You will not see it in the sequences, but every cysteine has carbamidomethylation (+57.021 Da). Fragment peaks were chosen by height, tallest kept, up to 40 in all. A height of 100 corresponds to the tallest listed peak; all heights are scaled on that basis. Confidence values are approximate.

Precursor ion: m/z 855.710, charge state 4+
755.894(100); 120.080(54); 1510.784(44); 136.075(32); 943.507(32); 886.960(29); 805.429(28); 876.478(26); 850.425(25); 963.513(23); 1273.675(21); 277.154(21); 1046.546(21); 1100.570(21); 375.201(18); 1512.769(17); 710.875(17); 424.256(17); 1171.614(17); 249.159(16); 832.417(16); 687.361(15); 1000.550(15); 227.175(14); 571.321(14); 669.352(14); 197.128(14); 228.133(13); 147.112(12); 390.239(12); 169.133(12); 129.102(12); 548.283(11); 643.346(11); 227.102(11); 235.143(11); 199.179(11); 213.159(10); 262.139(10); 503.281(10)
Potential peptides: {"LGSSAASLYPVLNFLLYVPELAHSPLYIQDK via the M+1 peak": "probable, 90%"}
Modified residues: none
Molecular formula: C162H248N36O45
Theoretical neutral mass: 3417.8224 Da
Share of listed intensity explained: 91%
Organism: Homo sapiens
Precursor neutral mass: 3418.811 Da (M+1 peak)
Residues the ladder does not order: L1-L8, P10-V11, L12-N13, F14-L15, P19-L21, P25-Y27, I28-Q29
Ions assigned: 147.112 [y_1], 262.139 [y_2], 503.281 [y_4], 876.478 [y_7], 963.513 [y_8], 1100.570 [y_9], 1171.614 [y_10], 1510.784 [y_13], 755.894 [y_13^2], 805.429 [y_14^2], 886.960 [y_15^2], 943.507 [y_16^2], 687.361 [b_8], 850.425 [b_9], 1046.546 [b_11], 1273.675 [b_13], 129.102 [y_1-H2O], 669.352 [b_8-H2O], 832.417 [b_9-H2O], 169.133 [internal PV-CO], 197.128 [internal PV], 199.179 [internal LL-CO], 213.159 [internal VL], 227.102 [internal PE], 227.175 [internal LL], 228.133 [internal LN], 249.159 [internal LY-CO], 277.154 [internal LY], 375.201 [internal LNF], 390.239 [internal LLY], 424.256 [internal PVLN], 548.283 [internal PELAH], 571.321 [internal PVLNF], 120.080 [imm F], 136.075 [imm Y]

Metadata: Species: Homo sapiens. Sample details: run type: fraction series; strain: HEK293; material: cells; dose: 1 mg peptide; fraction: 03. Proteins were subjected to digestion with trypsin. Dissociation method: HCD.